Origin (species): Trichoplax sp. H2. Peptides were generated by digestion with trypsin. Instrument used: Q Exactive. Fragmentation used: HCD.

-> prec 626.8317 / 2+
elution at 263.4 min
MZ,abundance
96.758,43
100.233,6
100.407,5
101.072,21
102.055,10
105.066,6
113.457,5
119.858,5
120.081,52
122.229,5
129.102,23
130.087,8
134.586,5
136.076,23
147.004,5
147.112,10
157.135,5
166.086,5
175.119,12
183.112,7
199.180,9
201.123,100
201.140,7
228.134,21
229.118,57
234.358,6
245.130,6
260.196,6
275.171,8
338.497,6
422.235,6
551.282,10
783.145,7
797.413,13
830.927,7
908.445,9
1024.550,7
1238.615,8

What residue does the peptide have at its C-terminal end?
That is lysine (K).

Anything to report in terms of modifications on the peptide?
No modifications to list.

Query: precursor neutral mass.
It comes to 1251.649 Da, via (m/z − 1.00728) × 2.

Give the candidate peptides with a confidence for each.
DIVQFVEFQK
Conf.: firm
Other possibilities: none close

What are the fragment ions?
147.112 = y1 | 275.171 = y2 | 422.235 = y3 | 551.282 = y4 | 797.413 = y6 | 1024.550 = y8 | 229.118 = b2 | 129.102 = y1-H2O | 130.087 = y1-NH3 | 908.445 = y7-NH3 | 201.123 = a2 | 228.134 = int VQ | 101.072 = imm Q | 102.055 = imm E | 120.081 = imm F

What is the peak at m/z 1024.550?
It is y8 at m/z 1024.550: the last 8 residues (VQFVEFQK), charge 1+.

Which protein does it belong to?
C2 domain-containing protein (TRIADDRAFT_62253, B3SD96, Trichoplax adhaerens), residues 382 to 391.

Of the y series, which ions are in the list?
y1, y2, y3, y4, y6 and y8.